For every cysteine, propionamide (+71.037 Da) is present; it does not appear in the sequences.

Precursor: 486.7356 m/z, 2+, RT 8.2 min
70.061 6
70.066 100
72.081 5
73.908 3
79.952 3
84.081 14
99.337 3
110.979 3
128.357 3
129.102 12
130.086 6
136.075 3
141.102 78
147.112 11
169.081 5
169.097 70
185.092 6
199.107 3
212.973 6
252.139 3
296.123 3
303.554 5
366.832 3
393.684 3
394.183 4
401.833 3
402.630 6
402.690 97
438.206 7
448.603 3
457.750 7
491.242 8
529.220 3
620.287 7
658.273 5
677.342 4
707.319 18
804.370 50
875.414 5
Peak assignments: 147.11 -> y1+ +K; 491.24 -> y4+ +SQE; 620.29 -> y5+ +E; 707.32 -> y6+ +S; 804.37 -> y7+ +P; 402.69 -> y7++; 875.41 -> y8+ +A; 438.21 -> y8++; 169.10 -> b2+ +PA; 129.10 -> y1-H2O+; 130.09 -> y1-NH3+; 393.68 -> y7-H2O++; 141.10 -> a2+; 185.09 -> PS internal; 529.22 -> PSESQ internal; 70.07 -> imm P; 84.08 -> imm K-NH3
Proposed peptide: PAPSESQEK (prob. 0.99)
PTMs: none | Error: +0.7 ppm | Matched intensity: 85% | Bond coverage: 6 of 8 | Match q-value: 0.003 | Neutral mass: 971.457 Da

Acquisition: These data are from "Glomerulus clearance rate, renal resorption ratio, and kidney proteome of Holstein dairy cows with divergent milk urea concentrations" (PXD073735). Derived from Bos taurus. Experimental condition: strain: German Holstein; material: kidney cortex and medulla; medium: total mixed ration, 15% crude protein. Digested with trypsin. MS instrument: Q Exactive HF.